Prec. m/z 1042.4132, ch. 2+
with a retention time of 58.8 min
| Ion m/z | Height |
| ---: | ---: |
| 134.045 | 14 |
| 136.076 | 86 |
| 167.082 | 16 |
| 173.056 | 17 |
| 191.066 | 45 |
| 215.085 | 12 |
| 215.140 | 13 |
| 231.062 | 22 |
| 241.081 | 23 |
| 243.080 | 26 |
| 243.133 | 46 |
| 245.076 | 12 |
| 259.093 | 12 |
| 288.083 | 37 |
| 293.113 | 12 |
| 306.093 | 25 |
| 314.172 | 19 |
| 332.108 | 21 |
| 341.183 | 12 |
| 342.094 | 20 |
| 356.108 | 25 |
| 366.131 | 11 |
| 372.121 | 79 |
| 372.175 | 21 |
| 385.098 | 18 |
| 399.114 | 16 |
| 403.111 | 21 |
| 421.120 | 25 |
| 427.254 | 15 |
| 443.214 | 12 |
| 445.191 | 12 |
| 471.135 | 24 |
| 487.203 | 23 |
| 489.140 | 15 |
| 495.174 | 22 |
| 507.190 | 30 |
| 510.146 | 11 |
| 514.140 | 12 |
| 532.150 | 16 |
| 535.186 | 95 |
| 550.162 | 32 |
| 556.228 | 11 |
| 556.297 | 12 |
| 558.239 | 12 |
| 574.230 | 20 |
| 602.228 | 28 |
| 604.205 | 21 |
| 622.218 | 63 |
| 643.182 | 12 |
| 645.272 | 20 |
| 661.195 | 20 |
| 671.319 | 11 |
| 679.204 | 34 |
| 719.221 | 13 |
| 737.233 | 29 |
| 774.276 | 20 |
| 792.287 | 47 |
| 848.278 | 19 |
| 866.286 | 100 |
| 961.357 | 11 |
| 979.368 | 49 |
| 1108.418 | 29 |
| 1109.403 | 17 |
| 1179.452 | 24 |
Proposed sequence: (-17.03)-QMEYSDELEAIIEEDDGD
Posterior probability: 0.99
Modified residues: cyclisation to pyroglutamate on the N-terminus
Calculated monoisotopic mass: 2082.8099 Da
Error: +0.9 ppm
Bond coverage: 15 of 17
Protein match: Ubiquitin-like-conjugating enzyme ATG3 (ATG3, Q9NT62)
Protein's organism: Homo sapiens
Observed mass: 2082.812 Da
Order not fixed by the main ion series: Q1-M2, D6-E7
Assignments: 866.286 b7+ | 535.186 b4+ | 136.076 immonium Y | 372.121 b3+ | 622.218 b5+ | 979.368 b8+ | 792.287 y7+ | 243.133 EL internal | 191.066 y2+ | 288.083 y3-H2O+ | 679.204 y6+ | 550.162 y5+ | 507.190 a4+ | 1108.418 b9+ | 243.080 b2+ | 421.120 y4+ | 306.093 y3+ | 1179.452 b10+ | 241.081 EE-H2O internal | 487.203 DELE internal | 495.174 EYSD internal | 231.062 DD internal | 403.111 y4-H2O+ | 332.108 SDE internal | 604.205 b5-H2O+ | 372.175 ELE internal | 774.276 y7-H2O+ | 661.195 y6-H2O+ | 314.172 LEA internal | 848.278 b7-H2O+ | 173.056 y2-H2O+ | 532.150 y5-H2O+ | 427.254 LEAI internal | 134.045 y1+ | 215.140 EL-CO internal | 445.191 SDEL internal | 215.085 a2+ | 259.093 EE internal | 293.113 EY internal | 245.076 DE internal | 443.214 ELEA internal | 366.131 YSD internal | 961.357 b8-H2O+

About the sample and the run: Taxonomy: Homo sapiens. Fragmentation mode: HCD.